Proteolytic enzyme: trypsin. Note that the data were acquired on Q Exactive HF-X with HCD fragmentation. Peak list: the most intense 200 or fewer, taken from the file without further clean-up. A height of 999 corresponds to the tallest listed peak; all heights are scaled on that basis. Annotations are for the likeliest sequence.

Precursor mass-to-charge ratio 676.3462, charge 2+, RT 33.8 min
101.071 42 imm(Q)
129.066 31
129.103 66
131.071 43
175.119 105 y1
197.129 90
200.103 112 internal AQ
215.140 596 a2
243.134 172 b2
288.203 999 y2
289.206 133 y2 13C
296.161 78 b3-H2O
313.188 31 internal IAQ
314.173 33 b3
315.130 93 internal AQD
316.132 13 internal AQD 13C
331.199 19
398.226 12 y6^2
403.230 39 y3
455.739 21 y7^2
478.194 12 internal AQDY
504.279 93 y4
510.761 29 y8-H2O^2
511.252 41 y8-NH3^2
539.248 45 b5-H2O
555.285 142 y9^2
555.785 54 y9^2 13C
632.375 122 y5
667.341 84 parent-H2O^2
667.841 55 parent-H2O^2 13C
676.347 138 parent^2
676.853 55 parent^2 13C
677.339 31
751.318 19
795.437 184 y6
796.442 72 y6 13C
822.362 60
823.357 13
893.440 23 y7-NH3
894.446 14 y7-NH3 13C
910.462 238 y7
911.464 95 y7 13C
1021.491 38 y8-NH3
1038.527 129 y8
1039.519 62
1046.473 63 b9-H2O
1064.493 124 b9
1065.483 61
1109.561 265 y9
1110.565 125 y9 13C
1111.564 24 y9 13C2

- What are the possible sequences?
  EIAQDYKTDLR
Certainty: 99%
Runners-up: nothing close